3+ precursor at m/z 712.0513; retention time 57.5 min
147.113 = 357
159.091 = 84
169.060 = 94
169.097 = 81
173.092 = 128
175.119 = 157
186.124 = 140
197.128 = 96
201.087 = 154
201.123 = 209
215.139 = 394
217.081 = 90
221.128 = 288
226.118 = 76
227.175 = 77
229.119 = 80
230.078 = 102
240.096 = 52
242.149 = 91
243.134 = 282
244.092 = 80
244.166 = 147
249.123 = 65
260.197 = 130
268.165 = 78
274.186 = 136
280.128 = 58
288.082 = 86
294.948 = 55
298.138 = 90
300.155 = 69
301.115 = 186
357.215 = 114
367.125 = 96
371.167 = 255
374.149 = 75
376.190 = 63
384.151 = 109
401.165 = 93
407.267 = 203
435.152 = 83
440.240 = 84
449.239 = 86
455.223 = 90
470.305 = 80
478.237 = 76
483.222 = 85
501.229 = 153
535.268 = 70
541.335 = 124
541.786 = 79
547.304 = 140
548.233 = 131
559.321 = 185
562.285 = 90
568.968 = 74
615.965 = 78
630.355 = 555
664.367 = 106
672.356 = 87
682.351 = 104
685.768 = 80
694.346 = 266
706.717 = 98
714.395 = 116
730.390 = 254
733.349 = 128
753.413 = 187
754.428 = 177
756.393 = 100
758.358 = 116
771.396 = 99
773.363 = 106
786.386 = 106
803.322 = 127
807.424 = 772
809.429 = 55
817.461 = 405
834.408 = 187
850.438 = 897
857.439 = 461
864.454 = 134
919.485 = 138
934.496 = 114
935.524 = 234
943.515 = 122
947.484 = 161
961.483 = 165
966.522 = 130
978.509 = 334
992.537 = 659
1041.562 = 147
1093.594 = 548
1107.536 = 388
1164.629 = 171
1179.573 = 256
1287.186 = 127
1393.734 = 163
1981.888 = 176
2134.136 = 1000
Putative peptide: ANDTVKIDLATGKIDD[Carbamidomethyl]FIK
Match confidence: 50%
Alternative assignments: ANDTVKIDLATGKID[Carbamidomethyl]DFIK - 25%; none of these - 25%
Localization is not certain.
Neutral mass: 2133.132 Da
Peak annotations for the first candidate: 147.113 is y1, 260.197 is y2, 407.267 is y3, 694.346 is y5, 807.424 is y6, 935.524 is y7, 992.537 is y8, 1093.594 is y9, 547.304 is y9 2+, 1164.629 is y10, 753.413 is y13 2+, 817.461 is y14 2+, 301.115 is b3, 501.229 is b5, 857.439 is b8, 1041.562 is b10, 664.367 is b13 2+, 864.454 is b16 2+, 562.285 is y4-NH3, 630.355 is y11-H2O 2+, 966.522 is y17-NH3 2+, 169.060 is b2-NH3, 384.151 is b4-H2O, 483.222 is b5-H2O, 2134.136 is prec, 300.155 is internal DLA, 357.215 is internal KID, 401.165 is internal IDD[Carbamidomethyl], 435.152 is internal DD[Carbamidomethyl]F, 548.233 is internal IDD[Carbamidomethyl]F

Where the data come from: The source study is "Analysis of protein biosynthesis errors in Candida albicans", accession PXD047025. The sample analysed here came from Candida albicans. Sample conditions: strain: T0; genotype: wild type; material: cells; medium: YPD; time: exponential phase (OD 1.0-1.5). Digestion protease: trypsin. Acquisition instrument: Q Exactive.